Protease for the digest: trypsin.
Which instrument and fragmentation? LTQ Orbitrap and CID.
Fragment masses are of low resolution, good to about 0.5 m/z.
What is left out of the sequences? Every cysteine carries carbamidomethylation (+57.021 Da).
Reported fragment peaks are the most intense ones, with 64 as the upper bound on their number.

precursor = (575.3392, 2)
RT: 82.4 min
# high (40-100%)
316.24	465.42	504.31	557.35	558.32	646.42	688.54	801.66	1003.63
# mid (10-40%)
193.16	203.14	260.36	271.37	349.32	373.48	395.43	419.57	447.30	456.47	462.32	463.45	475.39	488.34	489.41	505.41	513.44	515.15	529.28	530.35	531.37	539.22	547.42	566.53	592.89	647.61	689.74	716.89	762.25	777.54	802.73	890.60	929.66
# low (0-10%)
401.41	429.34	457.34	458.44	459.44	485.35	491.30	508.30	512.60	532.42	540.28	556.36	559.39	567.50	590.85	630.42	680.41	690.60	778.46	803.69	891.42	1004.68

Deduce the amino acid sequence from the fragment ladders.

A precursor at m/z 575.3392 with charge 2+ means a neutral mass of 1148.664 Da.

y ions, from the C-terminus, starting at water plus a proton (19.018):
y2 260.36: +241.34 = possibly K/Q + L/I (order not shown)
y3 373.48: +113.12 = L/I
y4 504.31: +130.83 = M
y6 688.54: +184.23 = possibly A + L/I, or P + S (order not shown)
y7 801.66: +113.12 = L/I
y8 929.66: +128.00 = K/Q
The gap from the last y ion to the whole peptide (MH+) is 220.01, which corresponds to possibly G + Y (order not shown)

Stepping through the b ions from the N-terminus, beginning from a proton (1.007):
b? 349.32: +348.31 = a gap (residues unknown)
b? 462.32: +113.00 = L/I
b? 646.42: +184.10 = possibly A + L/I, or P + S (order not shown)
b? 777.54: +131.12 = M
b? 890.60: +113.06 = L/I
b? 1003.63: +113.03 = L/I
End of the b ladder to MH+ - H2O: 128.03 = K/Q

Result: [gap 220.01](K/Q)L[gap 184.10]MLL(K/Q), incomplete where a mass is shown. I and L are not distinguished.

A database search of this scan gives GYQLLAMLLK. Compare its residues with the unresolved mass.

The gap of 220.01 is GY, calculated 220.085.
The gap of 184.10 is LA, calculated 184.121.
Peptide mass: 1148.663 Da (calculated).

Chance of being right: 99%
Identified fragments: 260.36 y2, 373.48 y3, 504.31 y4, 688.54 y6, 801.66 y7, 401.41 y7++, 929.66 y8, 465.42 y8++, 349.32 b3, 462.32 b4, 646.42 b6, 777.54 b7, 890.60 b8, 1003.63 b9, 203.14 b2-H2O, 193.16 a2, 566.53 parent-H2O++, 463.45 b4 13C, 505.41 y4 13C, 647.61 b6 13C, 689.74 y6 13C, 778.46 b7 13C, 802.73 y7 13C, 891.42 b8 13C, 1004.68 b9 13C